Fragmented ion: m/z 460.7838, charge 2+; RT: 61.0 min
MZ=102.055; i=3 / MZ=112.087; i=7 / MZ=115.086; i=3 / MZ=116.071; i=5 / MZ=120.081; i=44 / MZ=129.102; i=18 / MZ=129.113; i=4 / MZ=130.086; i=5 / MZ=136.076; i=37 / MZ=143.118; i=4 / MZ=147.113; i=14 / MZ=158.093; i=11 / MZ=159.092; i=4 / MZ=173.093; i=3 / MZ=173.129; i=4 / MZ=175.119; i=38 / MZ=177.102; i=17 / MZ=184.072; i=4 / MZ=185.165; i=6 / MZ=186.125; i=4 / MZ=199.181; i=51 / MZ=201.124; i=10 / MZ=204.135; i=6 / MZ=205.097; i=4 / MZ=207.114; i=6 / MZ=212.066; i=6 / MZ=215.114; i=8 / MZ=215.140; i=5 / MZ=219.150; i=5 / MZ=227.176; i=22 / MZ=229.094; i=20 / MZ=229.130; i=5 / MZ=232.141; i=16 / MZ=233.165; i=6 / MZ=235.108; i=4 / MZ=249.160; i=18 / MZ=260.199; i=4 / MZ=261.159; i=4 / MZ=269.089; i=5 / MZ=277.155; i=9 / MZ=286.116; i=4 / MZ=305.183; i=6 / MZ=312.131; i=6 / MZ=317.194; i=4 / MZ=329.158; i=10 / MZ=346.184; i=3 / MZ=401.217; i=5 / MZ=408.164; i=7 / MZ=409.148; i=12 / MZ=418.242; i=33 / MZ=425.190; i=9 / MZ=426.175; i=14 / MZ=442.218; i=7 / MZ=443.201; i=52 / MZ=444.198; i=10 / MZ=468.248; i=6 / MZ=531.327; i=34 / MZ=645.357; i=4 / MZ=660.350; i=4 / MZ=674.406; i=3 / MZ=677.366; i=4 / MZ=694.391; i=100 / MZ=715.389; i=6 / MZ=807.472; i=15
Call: LLYITAAR
Confidence: 0.99
Alternatives: none found
Modifications: none | Theoretical neutral mass: 919.5491 Da | Error: +4.3 ppm | Matched intensity: 50% | Backbone bonds with an ion: 6 of 7 | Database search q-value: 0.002 | Cleavage: one end was not made by the enzyme
Peak annotations:
694.39,y6
199.18,a2
175.12,y1
136.08,imm. Y
531.33,y5
418.24,y4
227.18,b2
249.16,internal-LY-28
807.47,y7
158.09,y1-17
277.16,internal-LY
112.09,imm. R-17
215.14,internal-IT
401.22,y4-17
229.13,y2-17
317.19,y3
677.37,y6-17
129.11,imm. R
173.09,internal-TA

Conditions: The proteins underwent trypsin digestion. Instrument of acquisition: Orbitrap Fusion Lumos.